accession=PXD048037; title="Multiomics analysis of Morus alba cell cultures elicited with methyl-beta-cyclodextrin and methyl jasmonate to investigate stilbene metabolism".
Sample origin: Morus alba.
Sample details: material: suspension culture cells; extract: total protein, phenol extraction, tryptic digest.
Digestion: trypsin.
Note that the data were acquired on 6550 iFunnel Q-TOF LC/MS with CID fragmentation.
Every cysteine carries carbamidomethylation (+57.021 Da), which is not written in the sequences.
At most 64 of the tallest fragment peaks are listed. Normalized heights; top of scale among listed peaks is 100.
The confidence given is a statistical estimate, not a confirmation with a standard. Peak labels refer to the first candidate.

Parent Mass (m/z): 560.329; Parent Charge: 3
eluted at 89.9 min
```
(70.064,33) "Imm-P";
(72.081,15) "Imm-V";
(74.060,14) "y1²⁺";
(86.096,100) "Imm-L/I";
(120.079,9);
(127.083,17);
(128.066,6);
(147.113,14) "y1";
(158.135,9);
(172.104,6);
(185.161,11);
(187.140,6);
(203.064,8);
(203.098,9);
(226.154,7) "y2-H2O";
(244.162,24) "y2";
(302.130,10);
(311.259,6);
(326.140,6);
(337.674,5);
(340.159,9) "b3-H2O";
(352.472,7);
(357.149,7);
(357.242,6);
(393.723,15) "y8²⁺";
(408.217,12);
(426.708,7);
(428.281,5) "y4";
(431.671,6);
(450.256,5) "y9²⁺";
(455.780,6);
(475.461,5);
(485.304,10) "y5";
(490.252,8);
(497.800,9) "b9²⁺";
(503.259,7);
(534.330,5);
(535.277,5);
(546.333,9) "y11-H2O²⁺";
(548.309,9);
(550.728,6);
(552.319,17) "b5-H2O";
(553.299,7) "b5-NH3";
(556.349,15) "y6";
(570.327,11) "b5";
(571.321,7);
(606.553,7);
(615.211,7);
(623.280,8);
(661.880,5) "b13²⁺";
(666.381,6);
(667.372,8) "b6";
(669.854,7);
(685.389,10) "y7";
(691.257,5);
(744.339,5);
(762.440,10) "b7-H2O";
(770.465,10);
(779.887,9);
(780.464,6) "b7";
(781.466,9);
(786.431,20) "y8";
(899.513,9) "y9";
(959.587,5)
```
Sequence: [+43.0058]-EGKLVPLLTEAGALPK [low, 45%]; alternatively EGK[+43.0058]LVPLLTEAGALPK [low, 40%]
Protein match: Glutaredoxin (X2C0H0); Location: 8-23; Observed mass: 1677.965 Da